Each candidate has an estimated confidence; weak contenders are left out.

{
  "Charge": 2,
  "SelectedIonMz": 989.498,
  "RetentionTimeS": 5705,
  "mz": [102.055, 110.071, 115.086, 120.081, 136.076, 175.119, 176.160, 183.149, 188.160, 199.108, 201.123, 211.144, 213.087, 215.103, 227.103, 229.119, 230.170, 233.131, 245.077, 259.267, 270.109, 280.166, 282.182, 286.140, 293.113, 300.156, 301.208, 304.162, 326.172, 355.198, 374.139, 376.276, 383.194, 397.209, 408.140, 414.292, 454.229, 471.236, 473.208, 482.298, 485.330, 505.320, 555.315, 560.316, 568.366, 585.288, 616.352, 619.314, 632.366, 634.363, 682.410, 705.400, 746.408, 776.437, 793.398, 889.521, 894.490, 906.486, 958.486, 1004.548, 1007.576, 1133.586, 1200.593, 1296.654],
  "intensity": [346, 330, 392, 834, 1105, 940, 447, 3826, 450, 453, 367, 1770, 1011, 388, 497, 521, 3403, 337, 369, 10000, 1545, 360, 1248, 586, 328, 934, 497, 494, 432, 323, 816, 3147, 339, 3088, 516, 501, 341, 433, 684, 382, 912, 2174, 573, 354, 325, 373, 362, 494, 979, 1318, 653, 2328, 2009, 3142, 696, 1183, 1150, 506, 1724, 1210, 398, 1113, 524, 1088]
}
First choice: GDPIADLYEDIAAEEK[TMT6plex] (confident, 99%)
Modifications: a TMT 6/10/11-plex tag on K16 | Monoisotopic mass: 1976.9782 Da | Bonds covered: 12 of 15 | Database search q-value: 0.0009 | From protein: Protein CotJC (cotJC, Q45538) | Protein positions: 122-137 | Species: Bacillus subtilis | Neutral mass: 1976.981 Da
Interpreted peaks:
- y1, 376.276
- y2, 505.320
- y3, 634.363
- y4, 705.400
- y5, 776.437
- y6, 889.521
- y7, 1004.548
- y8, 1133.586
- y9, 1296.654
- b3, 270.109
- b4, 383.194
- b5, 454.229
- y3-H2O, 616.352
- a4, 355.198
- internal PIA, 282.182
- internal IAD, 300.156
- internal DPI, 326.172
- internal DPIA, 397.209
- internal YED, 408.140
- E immonium, 102.055
- Y immonium, 136.076
- cleaved tag, 230.170

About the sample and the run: The sample material stems from Bacillus subtilis PY79. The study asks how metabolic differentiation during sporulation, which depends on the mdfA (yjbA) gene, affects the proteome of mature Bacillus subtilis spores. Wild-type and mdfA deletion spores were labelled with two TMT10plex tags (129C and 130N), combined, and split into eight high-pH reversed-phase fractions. Enzymatic digestion was performed using trypsin. Spectra from Orbitrap Fusion.